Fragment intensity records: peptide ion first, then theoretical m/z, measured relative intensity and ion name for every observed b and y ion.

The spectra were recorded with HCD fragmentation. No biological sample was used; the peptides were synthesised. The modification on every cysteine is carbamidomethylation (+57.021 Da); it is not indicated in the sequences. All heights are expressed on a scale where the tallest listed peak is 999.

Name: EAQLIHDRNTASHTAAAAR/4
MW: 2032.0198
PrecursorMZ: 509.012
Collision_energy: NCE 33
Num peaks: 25
175.119 304 y(1)
201.087 46 b(2)
246.156 26 y(2)
317.193 190 y(3)
329.146 148 b(3)
349.191 221 y(7)++
388.230 801 y(4)
392.707 42 y(8)++
442.230 147 b(4)
447.892 51 y(13)+++
459.267 999 y(5)
493.578 722 y(14)+++
525.594 505 b(14)+++
531.273 519 y(15)+++
549.273 47 b(15)+++
560.315 988 y(6)
568.968 390 y(16)+++
611.654 77 y(17)+++
613.821 156 y(12)++
635.333 50 y(18)+++
671.335 176 y(13)++
697.374 95 y(7)
739.864 374 y(14)++
784.406 139 y(8)
796.406 166 y(15)++

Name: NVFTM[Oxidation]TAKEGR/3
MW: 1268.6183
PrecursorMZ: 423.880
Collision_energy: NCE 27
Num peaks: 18
175.119 37 y(1)
214.119 131 b(2)
232.140 109 y(2)
331.185 25 y(6)++
361.183 72 y(3)
361.187 72 b(3)
404.703 148 y(7)++
455.227 481 y(8)++
455.229 481 b(8)++
462.235 35 b(4)
489.278 90 y(4)
519.750 183 b(9)++
528.761 999 y(9)++
560.315 98 y(5)
661.363 177 y(6)
808.398 83 y(7)
909.446 9 y(8)
909.450 9 b(8)

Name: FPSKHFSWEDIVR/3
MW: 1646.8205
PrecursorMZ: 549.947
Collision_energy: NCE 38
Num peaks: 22
175.119 724 y(1)
245.128 240 b(2)
274.187 238 y(2)
299.161 62 b(5)++
332.160 41 b(3)
372.695 70 b(6)++
387.271 819 y(3)
409.214 44 y(6)++
460.255 51 b(4)
502.298 752 y(4)
526.264 16 y(8)++
594.793 446 y(9)++
597.314 92 b(5)
631.341 672 y(5)
658.841 64 y(10)++
702.357 152 y(11)++
744.383 204 b(6)
750.883 140 y(12)++
817.420 545 y(6)
904.452 999 y(7)
1051.521 840 y(8)
1188.580 324 y(9)

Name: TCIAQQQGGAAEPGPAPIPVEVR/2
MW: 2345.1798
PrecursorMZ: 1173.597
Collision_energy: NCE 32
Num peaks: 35
175.119 78 y(1)
262.086 246 b(2)
274.187 130 y(2)
375.170 172 b(3)
403.230 88 y(3)
446.207 131 b(4)
502.298 12 y(4)
566.330 14 y(11)++
574.265 86 b(5)
599.351 710 y(5)
702.324 76 b(6)
712.435 13 y(6)
809.488 281 y(7)
830.383 47 b(7)
880.525 22 y(8)
886.968 4 y(18)++
887.404 24 b(8)
944.425 13 b(9)
977.578 89 y(9)
1015.463 37 b(10)
1034.599 45 y(10)
1086.500 29 b(11)
1131.652 999 y(11)
1215.542 37 b(12)
1260.695 122 y(12)
1331.732 136 y(13)
1402.769 51 y(14)
1459.790 59 y(15)
1516.812 188 y(16)
1537.706 6 b(16)
1644.870 84 y(17)
1747.843 4 b(18)
1772.929 50 y(18)
1900.988 15 y(19)
1972.025 14 y(20)

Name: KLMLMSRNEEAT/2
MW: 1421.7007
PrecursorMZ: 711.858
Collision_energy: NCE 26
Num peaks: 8
120.066 999 y(1)
191.103 611 y(2)
320.145 394 y(3)
552.289 319 b(9)++
616.810 235 b(10)++
652.328 307 b(11)++
1103.570 592 b(9)
1232.613 347 b(10)

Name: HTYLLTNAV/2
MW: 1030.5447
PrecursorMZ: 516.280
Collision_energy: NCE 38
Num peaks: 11
118.086 300 y(1)
189.123 189 y(2)
239.114 583 b(2)
258.134 11 b(4)++
365.200 22 b(6)++
402.177 420 b(3)
515.261 999 b(4)
628.345 334 b(5)
729.393 82 b(6)
843.436 72 b(7)
914.473 22 b(8)

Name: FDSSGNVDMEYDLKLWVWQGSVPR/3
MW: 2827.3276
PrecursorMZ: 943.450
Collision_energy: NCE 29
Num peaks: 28
175.119 110 y(1)
263.103 645 b(2)
272.172 285 y(2)
350.135 164 b(3)
515.294 418 y(5)
608.231 76 b(6)
643.352 331 y(6)
678.383 192 y(11)++
707.299 82 b(7)
734.925 206 y(12)++
792.438 109 y(13)++
829.432 999 y(7)
873.970 182 y(14)++
928.500 651 y(8)
938.491 240 y(15)++
1004.011 272 y(16)++
1061.525 608 y(17)++
1111.059 271 y(18)++
1114.579 729 y(9)
1168.081 175 y(19)++
1196.591 327 y(20)++
1227.663 597 y(10)
1240.107 178 y(21)++
1283.623 318 y(22)++
1341.137 183 y(23)++
1355.758 144 y(11)
1468.842 115 y(12)
1746.933 79 y(14)

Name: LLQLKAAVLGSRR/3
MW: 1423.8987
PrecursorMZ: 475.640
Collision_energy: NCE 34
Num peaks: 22
175.119 133 y(1)
227.175 102 b(2)
294.682 19 y(5)++
331.220 4 y(2)
344.217 9 y(6)++
355.234 103 b(3)
379.735 43 y(7)++
415.254 201 y(8)++
418.252 8 y(3)
468.318 6 b(4)
475.274 76 y(4)
479.301 420 y(9)++
535.843 693 y(10)++
588.358 36 y(5)
599.873 999 y(11)++
625.901 6 b(12)++
656.415 248 y(12)++
667.450 7 b(6)
687.426 17 y(6)
758.463 19 y(7)
829.500 30 y(8)
957.595 9 y(9)

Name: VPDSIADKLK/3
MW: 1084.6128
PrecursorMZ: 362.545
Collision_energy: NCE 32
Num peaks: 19
147.113 532 y(1)
194.650 39 y(3)++
197.128 61 b(2)
252.163 41 y(4)++
260.197 527 y(2)
287.682 69 y(5)++
312.155 31 b(3)
344.224 53 y(6)++
387.740 38 y(7)++
388.292 580 y(3)
399.187 98 b(4)
445.253 94 y(8)++
493.779 118 y(9)++
503.319 510 y(4)
512.271 16 b(5)
574.356 999 y(5)
687.440 214 y(6)
774.472 390 y(7)
889.499 438 y(8)

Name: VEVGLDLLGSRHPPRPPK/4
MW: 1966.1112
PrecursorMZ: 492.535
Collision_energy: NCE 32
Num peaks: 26
147.113 218 y(1)
171.113 220 y(3)++
229.118 700 b(2)
244.166 133 y(2)
297.690 32 y(5)++
328.187 26 b(3)
341.218 89 y(3)
346.216 237 y(6)++
385.208 68 b(4)
452.274 73 y(12)+++
492.796 81 y(8)++
528.311 89 y(14)+++
536.312 84 y(9)++
547.318 169 y(15)+++
564.823 603 y(10)++
580.341 92 y(16)+++
594.372 125 y(5)
621.365 563 y(11)++
623.355 27 y(17)+++
677.907 512 y(12)++
691.425 212 y(6)
726.403 51 b(7)
735.420 894 y(13)++
791.962 189 y(14)++
820.473 999 y(15)++
828.484 60 y(7)

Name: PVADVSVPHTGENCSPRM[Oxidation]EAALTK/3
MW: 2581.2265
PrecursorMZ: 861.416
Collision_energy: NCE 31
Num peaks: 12
147.113 79 y(1)
197.128 380 b(2)
248.160 144 y(2)
268.166 196 b(3)
383.193 525 b(4)
482.261 285 b(5)
569.293 151 b(6)
668.361 67 b(7)
957.943 999 y(17)++
1050.994 171 y(19)++
1100.528 67 y(20)++
1193.560 106 y(22)++

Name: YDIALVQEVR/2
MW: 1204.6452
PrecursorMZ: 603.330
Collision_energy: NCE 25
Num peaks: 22
175.119 81 y(1)
274.187 102 y(2)
279.098 572 b(2)
315.682 6 y(5)++
372.224 37 y(6)++
392.182 453 b(3)
403.230 130 y(3)
407.743 14 y(7)++
463.219 419 b(4)
464.285 195 y(8)++
521.798 2 y(9)++
531.289 588 y(4)
576.303 189 b(5)
630.357 988 y(5)
675.371 72 b(6)
743.441 871 y(6)
803.430 13 b(7)
814.478 999 y(7)
927.562 304 y(8)
932.472 16 b(8)
1031.541 9 b(9)
1042.589 127 y(9)

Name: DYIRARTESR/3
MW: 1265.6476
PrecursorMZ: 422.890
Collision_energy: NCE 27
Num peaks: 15
175.119 355 y(1)
246.624 40 y(4)++
262.151 873 y(2)
279.098 343 b(2)
324.675 44 y(5)++
360.193 336 y(6)++
388.214 505 b(6)++
391.194 166 y(3)
438.244 85 y(7)++
438.738 52 b(7)++
492.241 403 y(4)
494.786 203 y(8)++
503.259 999 b(8)++
546.775 263 b(9)++
548.283 79 b(4)

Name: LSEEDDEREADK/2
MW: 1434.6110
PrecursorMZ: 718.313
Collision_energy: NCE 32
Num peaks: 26
147.113 294 y(1)
201.123 201 b(2)
262.140 170 y(2)
330.166 51 b(3)
333.177 99 y(3)
374.185 17 y(6)++
431.699 22 y(7)++
459.209 34 b(4)
462.219 49 y(4)
489.212 38 y(8)++
553.733 137 y(9)++
574.235 42 b(5)
618.255 388 y(10)++
645.260 27 b(11)++
661.771 999 y(11)++
689.262 27 b(6)
747.363 269 y(6)
862.390 155 y(7)
974.406 39 b(8)
977.417 240 y(8)
1103.449 70 b(9)
1106.460 305 y(9)
1174.486 87 b(10)
1235.502 234 y(10)
1289.513 257 b(11)
1322.534 194 y(11)